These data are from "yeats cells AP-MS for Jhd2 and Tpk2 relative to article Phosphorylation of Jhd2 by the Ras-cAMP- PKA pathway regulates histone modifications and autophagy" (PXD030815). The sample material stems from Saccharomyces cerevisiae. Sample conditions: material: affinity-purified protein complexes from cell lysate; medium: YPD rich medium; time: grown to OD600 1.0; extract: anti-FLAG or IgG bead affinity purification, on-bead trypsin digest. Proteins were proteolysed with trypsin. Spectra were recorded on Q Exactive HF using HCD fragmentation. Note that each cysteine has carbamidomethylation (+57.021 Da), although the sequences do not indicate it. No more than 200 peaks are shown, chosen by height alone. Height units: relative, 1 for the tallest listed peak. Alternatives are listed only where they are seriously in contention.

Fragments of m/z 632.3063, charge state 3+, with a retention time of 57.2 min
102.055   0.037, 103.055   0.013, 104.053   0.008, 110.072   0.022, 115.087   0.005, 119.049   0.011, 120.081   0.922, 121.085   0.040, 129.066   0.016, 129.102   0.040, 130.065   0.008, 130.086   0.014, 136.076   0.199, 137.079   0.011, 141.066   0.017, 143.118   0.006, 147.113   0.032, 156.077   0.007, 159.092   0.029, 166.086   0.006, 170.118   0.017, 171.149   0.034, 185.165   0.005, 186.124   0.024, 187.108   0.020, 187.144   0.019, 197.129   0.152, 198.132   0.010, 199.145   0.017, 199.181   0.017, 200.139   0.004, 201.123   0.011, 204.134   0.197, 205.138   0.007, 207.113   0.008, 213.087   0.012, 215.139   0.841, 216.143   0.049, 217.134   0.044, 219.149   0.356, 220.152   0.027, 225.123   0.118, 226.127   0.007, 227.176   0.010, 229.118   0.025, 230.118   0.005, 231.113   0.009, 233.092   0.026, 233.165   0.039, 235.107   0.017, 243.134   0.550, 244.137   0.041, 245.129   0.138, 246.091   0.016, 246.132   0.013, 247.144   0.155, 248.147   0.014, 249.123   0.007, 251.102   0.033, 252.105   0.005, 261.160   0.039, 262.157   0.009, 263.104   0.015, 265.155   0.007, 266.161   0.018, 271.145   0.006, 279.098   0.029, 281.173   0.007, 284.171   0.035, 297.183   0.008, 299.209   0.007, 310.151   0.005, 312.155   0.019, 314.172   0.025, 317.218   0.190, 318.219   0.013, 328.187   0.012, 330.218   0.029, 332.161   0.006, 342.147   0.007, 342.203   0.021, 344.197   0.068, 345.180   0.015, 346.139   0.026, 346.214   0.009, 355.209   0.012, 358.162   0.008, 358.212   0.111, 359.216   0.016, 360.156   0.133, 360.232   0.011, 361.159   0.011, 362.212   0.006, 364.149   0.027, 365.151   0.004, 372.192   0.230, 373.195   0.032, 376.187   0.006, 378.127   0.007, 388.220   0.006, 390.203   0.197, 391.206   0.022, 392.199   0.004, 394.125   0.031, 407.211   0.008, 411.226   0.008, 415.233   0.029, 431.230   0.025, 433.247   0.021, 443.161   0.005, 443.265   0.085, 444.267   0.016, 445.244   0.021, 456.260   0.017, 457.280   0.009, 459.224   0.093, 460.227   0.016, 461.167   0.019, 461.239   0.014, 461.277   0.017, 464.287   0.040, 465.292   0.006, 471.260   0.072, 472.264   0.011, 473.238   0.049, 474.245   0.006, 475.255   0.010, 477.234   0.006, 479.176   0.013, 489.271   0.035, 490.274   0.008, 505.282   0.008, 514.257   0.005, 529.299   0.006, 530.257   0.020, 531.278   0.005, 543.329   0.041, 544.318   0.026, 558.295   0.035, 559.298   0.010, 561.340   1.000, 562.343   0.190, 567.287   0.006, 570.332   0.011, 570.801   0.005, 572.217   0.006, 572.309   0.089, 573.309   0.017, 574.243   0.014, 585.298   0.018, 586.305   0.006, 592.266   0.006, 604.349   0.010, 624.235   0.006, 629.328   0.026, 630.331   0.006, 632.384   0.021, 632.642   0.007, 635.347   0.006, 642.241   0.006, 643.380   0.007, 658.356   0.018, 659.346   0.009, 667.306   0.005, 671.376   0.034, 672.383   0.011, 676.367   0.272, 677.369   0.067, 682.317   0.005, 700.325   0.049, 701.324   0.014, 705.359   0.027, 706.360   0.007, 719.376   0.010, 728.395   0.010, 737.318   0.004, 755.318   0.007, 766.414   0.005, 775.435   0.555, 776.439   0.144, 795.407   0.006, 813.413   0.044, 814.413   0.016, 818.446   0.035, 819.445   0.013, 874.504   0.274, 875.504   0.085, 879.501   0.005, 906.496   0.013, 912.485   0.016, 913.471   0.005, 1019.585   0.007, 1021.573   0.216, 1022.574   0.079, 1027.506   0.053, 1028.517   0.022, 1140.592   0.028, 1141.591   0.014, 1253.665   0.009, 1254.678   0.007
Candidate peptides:
* YDDFTLIDVLDETAHK (0.99)
Molecular formula: C85H127N19O30; Calculated mass: 1893.8996 Da; Precursor error: -1.3 ppm; Matched intensity: 18%; Cleavages seen: 13 of 15; Protein match: Cytosolic iron-sulfur protein assembly protein 1 (CIA1, Q05583); Position in protein: 43-58
Peak assignments: 102.055: E immonium | 110.072: H immonium | 120.081: F immonium | 121.085: F immonium isotope | 129.102: y(1)-H2O | 130.086: y(1)-NH3 | 136.076: Y immonium | 137.079: Y immonium isotope | 147.113: y(1) | 251.102: a(2) | 252.105: a(2) isotope | 266.161: y(2)-H2O | 279.098: b(2) | 284.171: y(2) | 355.209: y(3) | 394.125: b(3) | 407.211: y(7)(2+) | 456.260: y(4) | 514.257: y(9)(2+) | 567.287: y(5)-H2O | 570.801: y(10)(2+) | 585.298: y(5) | 586.305: y(5) isotope | 624.235: b(5)-H2O | 642.241: b(5) | 682.317: y(6)-H2O | 700.325: y(6) | 701.324: y(6) isotope | 737.318: b(6)-H2O | 755.318: b(6) | 795.407: y(7)-H2O | 813.413: y(7) | 814.413: y(7) isotope | 912.485: y(8) | 1027.506: y(9) | 1028.517: y(9) isotope | 1140.592: y(10) | 1141.591: y(10) isotope | 1253.665: y(11) | 1254.678: y(11) isotope
Probably mixed in: ELFVVDPFIGK/2 at m/z 632.35, with 204.134: y(2) | 243.134: b(2) | 317.218: y(3) | 390.203: b(3) | 464.287: y(4) | 489.271: b(4) | 561.340: y(5) | 676.367: y(6) | 775.435: y(7) | 874.504: y(8) | 1021.573: y(9)